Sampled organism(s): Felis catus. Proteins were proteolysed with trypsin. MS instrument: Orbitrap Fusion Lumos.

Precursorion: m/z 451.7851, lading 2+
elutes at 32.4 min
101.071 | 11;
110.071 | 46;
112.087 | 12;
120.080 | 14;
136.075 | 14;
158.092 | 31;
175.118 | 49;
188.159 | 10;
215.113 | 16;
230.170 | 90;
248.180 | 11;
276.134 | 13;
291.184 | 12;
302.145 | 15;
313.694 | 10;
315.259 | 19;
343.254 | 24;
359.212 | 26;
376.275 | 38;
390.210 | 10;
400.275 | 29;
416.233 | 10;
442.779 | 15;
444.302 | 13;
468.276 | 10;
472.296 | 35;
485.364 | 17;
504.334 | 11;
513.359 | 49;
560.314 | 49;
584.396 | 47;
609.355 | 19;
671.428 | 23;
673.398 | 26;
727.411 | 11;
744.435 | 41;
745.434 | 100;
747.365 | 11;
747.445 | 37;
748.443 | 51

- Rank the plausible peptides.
  * (tmt)-LGIASGR | 0.95

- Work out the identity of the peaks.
  intact tag 230.170, b3 513.359, y6 560.314, y1 175.118, b4 584.396, y1-NH3 158.092, b2 400.275, b1 343.254, b5 671.428, a1 315.259, a3 485.364, y2-NH3 215.113, parent-H2O^2+ 442.779, y3-NH3 302.145, immonium R-NH3 112.087, y4 390.210

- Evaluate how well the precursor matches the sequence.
  From the calculated m/z, 451.7847, an error of +0.9 ppm follows.